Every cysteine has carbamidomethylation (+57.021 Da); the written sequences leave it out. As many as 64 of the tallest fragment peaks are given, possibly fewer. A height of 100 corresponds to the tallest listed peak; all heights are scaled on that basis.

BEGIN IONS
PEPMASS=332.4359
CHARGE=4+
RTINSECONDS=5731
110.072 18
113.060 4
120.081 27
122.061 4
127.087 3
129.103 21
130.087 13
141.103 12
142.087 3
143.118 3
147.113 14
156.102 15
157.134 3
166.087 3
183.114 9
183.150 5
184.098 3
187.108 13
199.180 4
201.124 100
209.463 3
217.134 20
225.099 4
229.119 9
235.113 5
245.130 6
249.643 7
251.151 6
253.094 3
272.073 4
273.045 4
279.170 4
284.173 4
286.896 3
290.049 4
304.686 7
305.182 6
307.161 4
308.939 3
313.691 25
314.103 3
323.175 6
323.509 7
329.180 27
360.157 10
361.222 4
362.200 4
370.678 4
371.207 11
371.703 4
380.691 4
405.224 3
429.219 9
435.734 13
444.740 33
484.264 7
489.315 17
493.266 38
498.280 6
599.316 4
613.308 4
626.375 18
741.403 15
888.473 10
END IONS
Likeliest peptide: DILPFDHSRVK (confidence 0.99)
Mods: none; Matched intensity: 71%; Backbone bonds with an ion: 7 of 10; Source protein: Tyrosine-protein phosphatase non-receptor type 12 (PTPN12, Q05209); Protein positions: 66-76; Taxon: Homo sapiens; Precursor neutral mass: 1325.714 Da
Matched peaks: a2 = 201.124, y8^2 = 493.266, y7^2 = 444.740, immonium F = 120.081, y8^3 = 329.180, y5^2 = 313.691, y1-H2O = 129.103, PF-CO internal = 217.134, immonium H = 110.072, y5 = 626.375, y4 = 489.315, y6 = 741.403, y1 = 147.113, y7-H2O^2 = 435.734, y1-NH3 = 130.087, y6^2 = 371.207, y7 = 888.473, PFD internal = 360.157, b2 = 229.119, y5-H2O^2 = 304.686, y8-H2O^2 = 484.264, PF internal = 245.130, HS internal = 225.099, y6-H2O^2 = 362.200, y5^3 = 209.463, DH internal = 253.094

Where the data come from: Derived from Homo sapiens. Recorded for this sample: material: colorectal tissue, microdissected cells (FFPE); clinical group: cancer. Cleaved with trypsin. Fragmentation was done with HCD.